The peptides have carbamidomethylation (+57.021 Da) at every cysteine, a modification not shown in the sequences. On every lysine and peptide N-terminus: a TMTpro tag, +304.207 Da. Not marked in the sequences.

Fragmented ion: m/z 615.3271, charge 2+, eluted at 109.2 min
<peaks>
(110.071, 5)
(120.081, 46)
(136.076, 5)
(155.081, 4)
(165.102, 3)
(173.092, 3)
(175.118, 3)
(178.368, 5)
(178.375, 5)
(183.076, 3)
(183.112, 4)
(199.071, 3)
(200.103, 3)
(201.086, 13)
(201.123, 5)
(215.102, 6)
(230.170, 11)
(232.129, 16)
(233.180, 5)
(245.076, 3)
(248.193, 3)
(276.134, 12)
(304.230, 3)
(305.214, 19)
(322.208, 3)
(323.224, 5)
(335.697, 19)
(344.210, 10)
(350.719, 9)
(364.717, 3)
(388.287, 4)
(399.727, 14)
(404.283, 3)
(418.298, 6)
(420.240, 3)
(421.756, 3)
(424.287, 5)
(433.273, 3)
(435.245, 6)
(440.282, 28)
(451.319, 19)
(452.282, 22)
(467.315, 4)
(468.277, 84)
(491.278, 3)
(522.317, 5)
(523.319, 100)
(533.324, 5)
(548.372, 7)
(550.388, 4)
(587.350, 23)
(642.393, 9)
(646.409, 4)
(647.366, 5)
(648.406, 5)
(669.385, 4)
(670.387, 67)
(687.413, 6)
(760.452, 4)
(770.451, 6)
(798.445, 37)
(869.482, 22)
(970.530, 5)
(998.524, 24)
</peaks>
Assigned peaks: 120.081 F immonium, 173.092 int. AE-CO, 183.076 int. AE-H2O, 200.103 int. QA, 201.086 int. AE, 215.102 y2-NH3, 232.129 y2, 276.134 int. FQ, 305.214 tag ion, 424.287 a1, 452.282 b1, 523.319 b2, 642.393 a3, 670.387 b3, 770.451 a4, 798.445 b4, 869.482 b5, 970.530 a6, 998.524 b6
Match: FAFQAEVN
Certainty: 0.98
PTMs: only the fixed ones; Theoretical neutral mass: 1228.6413 Da; Share of listed intensity explained: 53%; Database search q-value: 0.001; From protein: Endoplasmin (Hsp90b1, P08113); Residues: 76-83; Observed mass: 1228.640 Da; Cleavage: one end was not made by the enzyme

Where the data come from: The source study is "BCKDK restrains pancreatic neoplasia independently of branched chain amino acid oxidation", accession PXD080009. The sample is from Mus musculus. The sample: material: pancreas tissue; extract: phosphopeptide enrichment (Fe-NTA). The protein sample was treated with trypsin for digestion. Setup: Orbitrap Fusion Lumos, HCD.